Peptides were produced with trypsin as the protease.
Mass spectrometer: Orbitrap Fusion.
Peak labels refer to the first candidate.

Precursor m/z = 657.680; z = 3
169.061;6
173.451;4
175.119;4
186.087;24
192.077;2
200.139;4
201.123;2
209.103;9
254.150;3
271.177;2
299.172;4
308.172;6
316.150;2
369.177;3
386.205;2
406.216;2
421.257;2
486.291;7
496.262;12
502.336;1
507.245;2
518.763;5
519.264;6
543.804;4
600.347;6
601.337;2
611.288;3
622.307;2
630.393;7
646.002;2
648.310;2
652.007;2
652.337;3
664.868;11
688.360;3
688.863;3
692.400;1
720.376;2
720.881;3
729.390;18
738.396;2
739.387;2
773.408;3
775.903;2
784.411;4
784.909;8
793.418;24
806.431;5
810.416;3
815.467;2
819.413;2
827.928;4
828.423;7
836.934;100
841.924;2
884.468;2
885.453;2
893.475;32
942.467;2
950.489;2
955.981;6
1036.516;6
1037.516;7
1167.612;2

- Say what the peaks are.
  * 836.934 = y15²⁺
* 893.475 = y16²⁺
* 186.087 = b2
* 793.418 = y14²⁺
* 729.390 = y13²⁺
* 664.868 = y12²⁺
* 784.909 = y14-NH3²⁺
* 630.393 = y6
* 828.423 = y15-NH3²⁺
* 486.291 = y9²⁺
* 169.061 = b2-NH3
* 600.347 = y11²⁺
* 827.928 = y15-H2O²⁺
* 299.172 = b3
* 543.804 = y10²⁺
* 784.411 = y14-H2O²⁺
* 175.119 = y1
* 369.177 = b4-NH3
* 652.337 = prec-NH3³⁺ isotope
* 720.881 = y13-NH3²⁺
* 884.468 = y16-H2O²⁺
* 271.177 = a3
* 201.123 = internal IS
* 950.489 = y17²⁺
* 815.467 = y8
* 386.205 = b4
* 652.007 = prec-NH3³⁺
* 502.336 = y4

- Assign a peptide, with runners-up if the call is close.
  ANISQEELDRNAGATLLR (very high, 99%)